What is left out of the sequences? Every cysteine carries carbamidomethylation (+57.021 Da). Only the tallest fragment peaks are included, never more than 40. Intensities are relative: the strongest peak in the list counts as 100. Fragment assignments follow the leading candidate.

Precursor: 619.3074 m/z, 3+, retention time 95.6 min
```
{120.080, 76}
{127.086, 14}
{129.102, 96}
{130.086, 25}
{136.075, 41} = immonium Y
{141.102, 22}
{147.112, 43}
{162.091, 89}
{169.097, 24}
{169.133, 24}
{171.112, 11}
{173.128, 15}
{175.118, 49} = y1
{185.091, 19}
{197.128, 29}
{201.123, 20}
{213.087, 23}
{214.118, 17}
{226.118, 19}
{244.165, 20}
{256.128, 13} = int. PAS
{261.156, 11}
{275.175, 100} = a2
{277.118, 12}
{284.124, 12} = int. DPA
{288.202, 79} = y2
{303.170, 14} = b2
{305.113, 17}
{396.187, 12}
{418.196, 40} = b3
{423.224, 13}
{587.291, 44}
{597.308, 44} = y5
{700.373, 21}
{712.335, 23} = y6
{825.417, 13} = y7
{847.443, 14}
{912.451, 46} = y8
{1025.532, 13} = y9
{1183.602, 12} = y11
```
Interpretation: (+26)-LYDPASGTISLDGHDIR
Confidence: 90%
Modified residues: an acetaldehyde adduct on the N-terminus
Theoretical neutral mass: 1854.9112 Da
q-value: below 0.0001
Source protein: ATP-binding cassette sub-family B member 10, mitochondrial (ABCB10, Q9NRK6)
Position in protein: 543-559
Organism: Homo sapiens
Order not shown by the fragments: L1-Y2, P4-S6, G7-T8, G13-D15

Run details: The sample was prepared from Homo sapiens. Conditions of this sample: strain: OCI-AML5; material: cells. Digested with trypsin. For these measurements the instrument was Q Exactive HF and fragmentation was done by HCD.